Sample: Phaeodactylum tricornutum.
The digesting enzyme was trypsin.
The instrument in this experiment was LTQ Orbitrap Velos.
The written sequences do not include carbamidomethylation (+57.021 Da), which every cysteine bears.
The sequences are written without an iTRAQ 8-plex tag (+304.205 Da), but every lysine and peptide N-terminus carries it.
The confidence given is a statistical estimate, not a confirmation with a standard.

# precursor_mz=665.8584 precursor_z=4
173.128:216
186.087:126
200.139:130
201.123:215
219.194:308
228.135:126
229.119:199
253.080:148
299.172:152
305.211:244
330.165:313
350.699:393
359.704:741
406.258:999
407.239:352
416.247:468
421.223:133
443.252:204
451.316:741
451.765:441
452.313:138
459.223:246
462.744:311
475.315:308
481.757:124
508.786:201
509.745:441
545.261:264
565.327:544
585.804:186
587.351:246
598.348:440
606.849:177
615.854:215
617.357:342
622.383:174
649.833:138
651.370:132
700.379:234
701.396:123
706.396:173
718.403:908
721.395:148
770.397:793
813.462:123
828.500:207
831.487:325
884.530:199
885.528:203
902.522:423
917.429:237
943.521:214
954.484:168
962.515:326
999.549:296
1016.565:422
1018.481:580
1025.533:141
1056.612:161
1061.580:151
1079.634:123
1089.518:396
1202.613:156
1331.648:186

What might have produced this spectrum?
TPNTLANLTVELATM[Oxidation]GDM[Oxidation]K
How sure: firm
Competing matches: -

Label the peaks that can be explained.
173.128 [int(TV-28)], 186.087 [int(AN)], 200.139 [int(NL-28)], 201.123 [int(TV)], 228.135 [int(NL)], 229.119 [int(VE)], 299.172 [int(LAN)], 305.211 [tag ion], 330.165 [int(TVE)], 406.258 [b1], 443.252 [int(LTVE)], 451.316 [y1], 459.223 [y5(2+)], 475.315 [a2], 509.745 [y6(2+)], 545.261 [y7(2+)], 598.348 [y2], 617.357 [b3], 718.403 [b4], 770.397 [y4], 813.462 [b5-18], 831.487 [b5], 902.522 [b6], 917.429 [y5], 954.484 [y6-64], 999.549 [b7-17], 1016.565 [b7], 1018.481 [y6], 1089.518 [y7], 1202.613 [y8], 1331.648 [y9]

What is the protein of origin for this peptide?
Coatomer subunit beta (COPbeta, B7FZV8), residues 773 to 791.

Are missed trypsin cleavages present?
No site was missed.

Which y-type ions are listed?
y1, y2, y4, y5, y6, y7, y8 and y9.

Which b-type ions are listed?
b1, b3, b4, b5, b6 and b7.